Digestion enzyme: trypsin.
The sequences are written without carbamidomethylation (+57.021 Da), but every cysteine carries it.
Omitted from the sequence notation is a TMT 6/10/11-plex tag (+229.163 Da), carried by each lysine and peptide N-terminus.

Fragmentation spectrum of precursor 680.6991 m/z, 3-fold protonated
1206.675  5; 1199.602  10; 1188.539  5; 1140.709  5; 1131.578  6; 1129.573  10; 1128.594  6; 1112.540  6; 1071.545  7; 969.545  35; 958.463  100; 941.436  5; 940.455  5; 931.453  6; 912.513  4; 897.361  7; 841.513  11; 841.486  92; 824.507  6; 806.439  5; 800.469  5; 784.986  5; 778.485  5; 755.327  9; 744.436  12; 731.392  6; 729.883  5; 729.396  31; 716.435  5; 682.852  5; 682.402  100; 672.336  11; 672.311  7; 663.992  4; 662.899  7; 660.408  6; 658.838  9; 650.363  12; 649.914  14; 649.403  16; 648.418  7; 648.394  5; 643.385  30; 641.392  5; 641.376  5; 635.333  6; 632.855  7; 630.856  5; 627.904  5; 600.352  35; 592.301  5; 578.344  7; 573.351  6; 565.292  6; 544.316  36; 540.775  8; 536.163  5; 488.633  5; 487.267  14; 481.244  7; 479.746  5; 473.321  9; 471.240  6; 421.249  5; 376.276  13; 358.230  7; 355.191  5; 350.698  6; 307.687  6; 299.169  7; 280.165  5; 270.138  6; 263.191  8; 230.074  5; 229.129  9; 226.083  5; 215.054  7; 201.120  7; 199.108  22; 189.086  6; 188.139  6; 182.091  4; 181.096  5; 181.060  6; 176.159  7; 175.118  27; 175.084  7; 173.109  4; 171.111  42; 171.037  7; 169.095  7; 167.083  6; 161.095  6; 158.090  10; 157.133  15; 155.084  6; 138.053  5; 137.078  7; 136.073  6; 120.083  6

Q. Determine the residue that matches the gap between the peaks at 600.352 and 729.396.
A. The interval measures 129.044 and matches glutamate (E), residue mass 129.043.

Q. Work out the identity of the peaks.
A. 175.118 is y1 +R, 544.316 is y5, 643.385 is y6 +V, 744.436 is y7 +T, 841.486 is y8 +P, 421.249 is y8^2, 912.513 is y9 +A, 969.545 is y10 +G, 358.230 is b1 +Q, 487.267 is b2 +E, 600.352 is b3 +L, 729.396 is b4 +E, 958.463 is b6 +ND, 1071.545 is b7 +L, 1199.602 is b9 +GA, 158.090 is y1-NH3, 229.129 is y2-NH3, 940.455 is b6-H2O, 941.436 is b6-NH3, 169.095 is int. AP, 171.111 is int. LG, 181.096 is int. PT-H2O, 199.108 is int. PT, 201.120 is int. TV, 230.074 is int. ND, 299.169 is int. GLQ

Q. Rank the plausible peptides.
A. QELENDLGAPTVGLQAR (0.99)

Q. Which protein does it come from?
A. Recombinase A (HaLaN_19895, A0A699ZJE8, Haematococcus lacustris), residues 30 to 46.

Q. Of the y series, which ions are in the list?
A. y1, y5, y6, y7, y8, y9 and y10.

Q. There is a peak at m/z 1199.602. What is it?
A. m/z 1199.602 is b9: the first 9 residues (QELENDLGA), charge 1+.

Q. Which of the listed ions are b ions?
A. b1, b2, b3, b4, b6, b7 and b9.